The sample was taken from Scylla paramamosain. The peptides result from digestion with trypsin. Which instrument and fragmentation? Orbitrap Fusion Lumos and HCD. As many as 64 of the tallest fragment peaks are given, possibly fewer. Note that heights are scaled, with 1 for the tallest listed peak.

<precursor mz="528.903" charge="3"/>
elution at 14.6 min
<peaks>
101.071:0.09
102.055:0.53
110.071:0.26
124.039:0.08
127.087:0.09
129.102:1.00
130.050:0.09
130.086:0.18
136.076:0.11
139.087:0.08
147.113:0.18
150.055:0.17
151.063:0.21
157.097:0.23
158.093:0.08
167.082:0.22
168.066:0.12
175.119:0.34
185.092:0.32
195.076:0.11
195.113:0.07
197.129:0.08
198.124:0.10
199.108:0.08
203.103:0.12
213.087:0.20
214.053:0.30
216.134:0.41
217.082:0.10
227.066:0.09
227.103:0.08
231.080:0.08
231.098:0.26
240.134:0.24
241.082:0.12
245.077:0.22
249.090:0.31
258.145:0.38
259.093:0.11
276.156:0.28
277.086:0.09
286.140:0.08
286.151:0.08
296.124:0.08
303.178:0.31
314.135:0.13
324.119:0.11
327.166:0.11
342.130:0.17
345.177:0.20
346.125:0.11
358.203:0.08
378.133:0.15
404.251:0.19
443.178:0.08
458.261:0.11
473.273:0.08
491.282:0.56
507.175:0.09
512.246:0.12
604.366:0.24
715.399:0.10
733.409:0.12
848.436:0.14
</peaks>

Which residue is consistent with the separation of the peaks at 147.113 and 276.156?
The two peaks differ by 129.043; this matches glutamate (E), residue mass 129.043.

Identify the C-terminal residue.
Lysine (K).

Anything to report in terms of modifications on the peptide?
Yes: oxidation on M2.

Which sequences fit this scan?
TM[Oxidation]EETEDELSKEK
Reliability: very strong

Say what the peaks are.
129.102 y1-H2O, 491.282 y4, 102.055 immonium E, 258.145 y2-H2O, 185.092 b2-CH4SO, 249.090 b2, 276.156 y2, 604.366 y5, 345.177 int(SKE), 404.251 y3, 147.113 y1, 130.086 y1-NH3, 378.133 b3, 848.436 y7, 314.135 b3-CH4SO, 733.409 y6, 327.166 int(SKE-H2O), 458.261 int(ELSK), 346.125 int(TED), 715.399 y6-H2O, 507.175 b4, 358.203 y6-H2O²⁺, 231.080 b2-H2O, 443.178 b4-CH4SO, 473.273 y4-H2O